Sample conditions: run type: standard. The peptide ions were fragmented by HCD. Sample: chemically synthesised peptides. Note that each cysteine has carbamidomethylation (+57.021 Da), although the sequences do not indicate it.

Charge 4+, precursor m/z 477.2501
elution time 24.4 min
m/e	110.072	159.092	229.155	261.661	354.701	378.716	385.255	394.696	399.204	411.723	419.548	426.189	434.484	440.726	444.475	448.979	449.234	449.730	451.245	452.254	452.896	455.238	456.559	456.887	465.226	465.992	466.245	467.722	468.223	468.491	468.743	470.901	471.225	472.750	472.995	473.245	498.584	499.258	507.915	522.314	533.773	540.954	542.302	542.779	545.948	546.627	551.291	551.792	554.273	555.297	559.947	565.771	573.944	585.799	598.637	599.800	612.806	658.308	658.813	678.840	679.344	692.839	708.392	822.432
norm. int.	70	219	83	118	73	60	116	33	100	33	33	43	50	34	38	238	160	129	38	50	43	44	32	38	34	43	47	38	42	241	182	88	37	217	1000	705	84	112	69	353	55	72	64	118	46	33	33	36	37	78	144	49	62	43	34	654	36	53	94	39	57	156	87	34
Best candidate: GGRPRGTDTVSNWHRPL
How sure: 99%
Calculated mass: 1904.9718 Da | Error: -0.3 ppm | Cleavages seen: 10 of 16 | Precursor neutral mass: 1904.971 Da | Order not fixed by the main ion series: G1-R3, P4-T7, P16-L17
Ions assigned: 229.155 [y2]; 385.255 [y3]; 522.314 [y4]; 261.661 [y4^2]; 708.392 [y5]; 354.701 [y5^2]; 822.432 [y6]; 411.723 [y6^2]; 455.238 [y7^2]; 555.297 [y9^2]; 612.806 [y10^2]; 545.948 [y14^3]; 399.204 [b8^2]; 449.730 [b9^2]; 499.258 [b10^2]; 542.779 [b11^2]; 599.800 [b12^2]; 692.839 [b13^2]; 507.915 [b14^3]; 559.947 [b15^3]; 440.726 [b9-H2O^2]; 533.773 [b11-H2O^2]; 472.750 [parent-H2O^4]; 472.995 [parent-NH3^4]; 110.072 [imm H]; 159.092 [imm W]; 473.245 [parent-NH3^4 M+1]